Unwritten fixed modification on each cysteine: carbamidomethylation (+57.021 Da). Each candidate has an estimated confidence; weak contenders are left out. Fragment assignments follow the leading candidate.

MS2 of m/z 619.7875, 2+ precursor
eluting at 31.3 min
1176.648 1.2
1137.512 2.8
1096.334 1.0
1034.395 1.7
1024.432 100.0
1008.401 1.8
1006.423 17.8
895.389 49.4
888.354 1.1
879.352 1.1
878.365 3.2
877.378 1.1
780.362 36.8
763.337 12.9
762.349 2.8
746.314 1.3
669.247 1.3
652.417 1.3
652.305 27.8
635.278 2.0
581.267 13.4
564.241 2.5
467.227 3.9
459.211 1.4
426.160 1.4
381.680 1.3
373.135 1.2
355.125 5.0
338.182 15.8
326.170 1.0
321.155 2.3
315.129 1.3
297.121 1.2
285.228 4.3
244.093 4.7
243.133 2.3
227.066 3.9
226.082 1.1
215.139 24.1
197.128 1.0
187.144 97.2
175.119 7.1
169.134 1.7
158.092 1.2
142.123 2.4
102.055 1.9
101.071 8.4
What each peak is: y1 +R at 175.12; y2 +Y at 338.18; y3 +E at 467.23; y4 +N at 581.27; y5 +A at 652.31; y6 +Q at 780.36; y7 +D at 895.39; y8 +E at 1024.43; y9 +L at 1137.51; b2 +TL at 215.14; b4 +ED at 459.21; y1-NH3 at 158.09; y2-NH3 at 321.16; y4-NH3 at 564.24; y5-NH3 at 635.28; y6-H2O at 762.35; y6-NH3 at 763.34; y6-H2O++ at 381.68; y7-H2O at 877.38; y7-NH3 at 878.37; y8-H2O at 1006.42; b2-H2O at 197.13; b3-H2O at 326.17; a2 at 187.14; internal-LE at 243.13; internal-DQ at 244.09; internal-DQA at 315.13; internal-EDQ-H2O at 355.13; internal-EDQ at 373.14; immonium Q at 101.07; immonium E at 102.06
Hits: {"TLEDQANEYR": "99%"}
Modified residues: none
Theoretical neutral mass: 1237.5575 Da
Precursor error: +2.4 ppm
Intensity explained: 94%
From protein: Myosin-6 (Myh6, Q02566)
Organism: Mus musculus
Order taken from the database: none

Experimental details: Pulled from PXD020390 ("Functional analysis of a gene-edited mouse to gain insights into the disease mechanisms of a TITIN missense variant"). The sample derives from Mus musculus. Experimental condition: material: heart. The proteins were cleaved with trypsin. The measurements were made on Q Exactive.